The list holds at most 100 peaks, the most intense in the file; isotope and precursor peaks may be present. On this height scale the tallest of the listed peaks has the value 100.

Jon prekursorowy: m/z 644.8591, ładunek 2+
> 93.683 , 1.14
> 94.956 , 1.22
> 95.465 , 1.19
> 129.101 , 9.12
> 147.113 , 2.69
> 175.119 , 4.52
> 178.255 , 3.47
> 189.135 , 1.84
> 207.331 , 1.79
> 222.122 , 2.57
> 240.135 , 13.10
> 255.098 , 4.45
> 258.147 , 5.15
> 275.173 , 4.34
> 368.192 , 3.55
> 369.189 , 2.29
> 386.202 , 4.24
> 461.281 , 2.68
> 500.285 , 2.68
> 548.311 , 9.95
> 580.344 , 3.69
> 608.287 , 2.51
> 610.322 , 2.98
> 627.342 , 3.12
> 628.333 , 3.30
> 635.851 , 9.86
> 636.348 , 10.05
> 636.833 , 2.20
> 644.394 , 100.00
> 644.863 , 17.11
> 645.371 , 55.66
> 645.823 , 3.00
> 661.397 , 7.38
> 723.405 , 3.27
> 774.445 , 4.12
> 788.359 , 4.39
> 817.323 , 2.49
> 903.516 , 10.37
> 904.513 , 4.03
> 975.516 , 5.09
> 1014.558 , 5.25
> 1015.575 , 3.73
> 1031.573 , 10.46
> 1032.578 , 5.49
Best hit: EKQELLSSVQK, probability 99%
Precursor mass error: +0.2 ppm
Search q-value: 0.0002
Residues the ladder does not order: E4-L5, S8-V9
Fragment matches: y1 = 147.113, b2-H2O = 240.135, b2 = 258.147, y2 = 275.173, b3-H2O = 368.192, b3 = 386.202, y4 = 461.281, y5 = 548.311, y10^2 = 580.344, b5-H2O = 610.322, b5 = 628.333, p-H2O^2 = 635.851, p-NH3^2 = 636.348, p^2 = 644.863, y6 = 661.397, b6-H2O = 723.405, y8 = 903.516, y8 isotope = 904.513, b9 = 1014.558, y9 = 1031.573, y9 isotope = 1032.578

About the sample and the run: Sample details: organism: Saccharomyces cerevisiae. Protease used: trypsin. The spectra were recorded with HCD fragmentation.